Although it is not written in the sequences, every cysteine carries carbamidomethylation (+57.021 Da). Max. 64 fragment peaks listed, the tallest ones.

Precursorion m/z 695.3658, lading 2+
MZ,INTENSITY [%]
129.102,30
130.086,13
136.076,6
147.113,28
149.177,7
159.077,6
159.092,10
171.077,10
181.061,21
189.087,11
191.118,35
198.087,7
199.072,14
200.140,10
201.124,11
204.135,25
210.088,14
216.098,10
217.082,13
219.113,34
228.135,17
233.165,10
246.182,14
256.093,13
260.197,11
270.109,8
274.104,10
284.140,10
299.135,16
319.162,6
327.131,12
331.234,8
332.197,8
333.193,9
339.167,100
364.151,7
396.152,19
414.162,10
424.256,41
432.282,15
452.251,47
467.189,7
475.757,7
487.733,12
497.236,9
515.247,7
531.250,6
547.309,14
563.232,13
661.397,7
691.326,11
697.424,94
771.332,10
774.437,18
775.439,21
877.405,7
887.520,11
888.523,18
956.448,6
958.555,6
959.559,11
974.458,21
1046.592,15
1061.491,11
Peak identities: y1 +K (147.11), y2 +I (260.20), y3 +A (331.23), y4 +T (432.28), y5 +D (547.31), y7 +NI (774.44), y8 +I (887.52), y9 +A (958.56), b2 +ES (217.08), b3 +G (274.10), y1-H2O (129.10), y1-NH3 (130.09), b2-H2O (199.07), b3-H2O (256.09), b4-H2O (327.13), b5-H2O (414.16), a2 (189.09)
Suggested sequence: ESGASAINIDTAIK, probability 99%
Molecular formula: C58H100N16O23; Backbone bonds with an ion: 10 of 13; Source protein: Transport energizing protein, ExbD/TolR family (HMPREF0397_1029, D5RCU4); Protein's organism: Fusobacterium nucleatum; Precursor neutral mass: 1388.717 Da; Residues whose order the peaks leave open: E1-S2, A4-S5, N8-I9

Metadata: Sample source (organism): Fusobacterium nucleatum subsp. nucleatum ATCC 23726. The sample: strain: ATCC 23726; material: cells; genome: NZ_CP028109.1. Digest: trypsin. Measured on Orbitrap Fusion (HCD).